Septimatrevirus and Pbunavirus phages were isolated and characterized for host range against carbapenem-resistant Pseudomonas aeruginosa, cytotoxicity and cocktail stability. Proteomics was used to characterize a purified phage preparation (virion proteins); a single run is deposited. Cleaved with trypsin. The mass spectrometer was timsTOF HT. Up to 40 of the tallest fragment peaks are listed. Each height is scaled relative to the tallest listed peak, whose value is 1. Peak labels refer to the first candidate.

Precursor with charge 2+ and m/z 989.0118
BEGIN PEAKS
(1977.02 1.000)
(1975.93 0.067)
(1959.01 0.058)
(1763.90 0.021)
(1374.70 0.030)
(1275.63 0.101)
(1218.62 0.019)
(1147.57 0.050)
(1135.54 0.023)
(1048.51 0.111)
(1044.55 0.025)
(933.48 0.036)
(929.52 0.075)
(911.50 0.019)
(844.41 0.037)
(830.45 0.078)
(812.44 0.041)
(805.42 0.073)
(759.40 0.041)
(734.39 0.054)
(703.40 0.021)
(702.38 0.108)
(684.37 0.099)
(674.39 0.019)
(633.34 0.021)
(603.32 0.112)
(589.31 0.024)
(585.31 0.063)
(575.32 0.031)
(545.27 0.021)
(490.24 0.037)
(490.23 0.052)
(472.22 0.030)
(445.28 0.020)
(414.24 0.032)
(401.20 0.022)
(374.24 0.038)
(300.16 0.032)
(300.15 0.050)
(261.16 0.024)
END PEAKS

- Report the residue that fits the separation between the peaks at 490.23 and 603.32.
  The gap equals 113.09 and corresponds to leucine or isoleucine (L/I), which has a residue mass of 113.08.

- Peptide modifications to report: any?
  No, nothing to report.

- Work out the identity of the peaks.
  y(3) (261.16) | y(4) (374.24) | y(5) (445.28) | y(7) (633.34) | y(8) (734.39) | y(9) (805.42) | y(11) (933.48) | y(12) (1048.51) | y(13) (1147.57) | y(14) (1218.62) | y(15) (1275.63) | y(16) (1374.70) | b(5) (490.23) | b(6) (603.32) | b(7) (702.38) | b(8) (759.40) | b(9) (830.45) | b(10) (929.52) | b(11) (1044.55) | b(5)-H2O (472.22) | b(6)-H2O (585.31) | b(7)-H2O (684.37) | b(9)-H2O (812.44) | b(10)-H2O (911.50) | a(6) (575.32) | a(7) (674.39) | parent (1977.02)

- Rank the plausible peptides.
  1. TLSGMIVGAVDGAATGMAIGGK, 0.99